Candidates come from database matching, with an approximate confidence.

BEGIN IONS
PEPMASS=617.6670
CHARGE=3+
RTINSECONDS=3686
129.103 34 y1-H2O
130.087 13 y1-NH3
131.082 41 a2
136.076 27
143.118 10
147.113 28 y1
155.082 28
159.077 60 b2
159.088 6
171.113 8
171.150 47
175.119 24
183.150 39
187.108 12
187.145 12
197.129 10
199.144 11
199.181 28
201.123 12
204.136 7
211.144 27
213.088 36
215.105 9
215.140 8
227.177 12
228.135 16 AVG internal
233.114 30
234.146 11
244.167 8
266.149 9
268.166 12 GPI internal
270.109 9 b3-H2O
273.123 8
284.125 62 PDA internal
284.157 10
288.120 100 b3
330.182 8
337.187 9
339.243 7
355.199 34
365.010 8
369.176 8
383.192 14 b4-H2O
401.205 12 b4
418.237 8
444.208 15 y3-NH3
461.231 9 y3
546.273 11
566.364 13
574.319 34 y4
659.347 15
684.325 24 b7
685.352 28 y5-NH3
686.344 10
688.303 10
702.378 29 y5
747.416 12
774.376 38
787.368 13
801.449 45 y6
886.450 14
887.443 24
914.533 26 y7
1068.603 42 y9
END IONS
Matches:
  SAELPDAVGPIVQLQE(+57.02)K, moderate, 70%
Precursor neutral mass: 1849.979 Da

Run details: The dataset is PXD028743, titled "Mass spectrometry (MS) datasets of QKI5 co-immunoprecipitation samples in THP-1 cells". The specimen is from Homo sapiens. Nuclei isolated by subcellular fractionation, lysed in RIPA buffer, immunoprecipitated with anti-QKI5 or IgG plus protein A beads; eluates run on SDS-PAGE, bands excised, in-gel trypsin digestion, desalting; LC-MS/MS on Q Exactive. Recorded for this sample: strain: THP-1; material: nuclear lysate; treatment: anti-QKI5 immunoprecipitation. Peptides were produced with trypsin as the protease. Instrument and fragmentation method: Q Exactive, HCD.